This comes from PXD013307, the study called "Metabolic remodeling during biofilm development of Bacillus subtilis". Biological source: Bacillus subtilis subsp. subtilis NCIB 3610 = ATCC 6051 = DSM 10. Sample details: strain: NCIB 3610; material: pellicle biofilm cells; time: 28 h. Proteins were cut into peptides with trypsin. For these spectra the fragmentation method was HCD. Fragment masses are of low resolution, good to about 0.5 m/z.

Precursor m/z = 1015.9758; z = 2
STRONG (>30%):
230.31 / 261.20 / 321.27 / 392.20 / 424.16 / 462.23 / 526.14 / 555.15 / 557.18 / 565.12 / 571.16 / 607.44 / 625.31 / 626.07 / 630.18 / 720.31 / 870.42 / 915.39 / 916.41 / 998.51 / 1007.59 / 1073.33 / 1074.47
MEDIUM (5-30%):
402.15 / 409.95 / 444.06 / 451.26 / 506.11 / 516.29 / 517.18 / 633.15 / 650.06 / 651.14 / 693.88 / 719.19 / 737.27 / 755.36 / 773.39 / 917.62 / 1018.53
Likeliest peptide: TKGDNNAAADSAPVSDENVR
ID confidence: fairly high
Intensity explained: 24% | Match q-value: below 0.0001 | Protein match: Signal peptidase I W (sipW, P54506) | Protein positions: 103-122 | Organism: Bacillus subtilis | Measured neutral mass: 2029.937 Da | Stretches of unproven order: T1-K2, G3-D4, A7-D10, S11-A12, S15-D16, E17-R20
Peak annotations: 230.31 b2+; 402.15 b4+; 516.29 b5+; 517.18 y4+; 607.44 b13++; 630.18 b6+; 719.19 y6+; 755.36 b8-NH3+; 915.39 y8+; 1073.33 y10+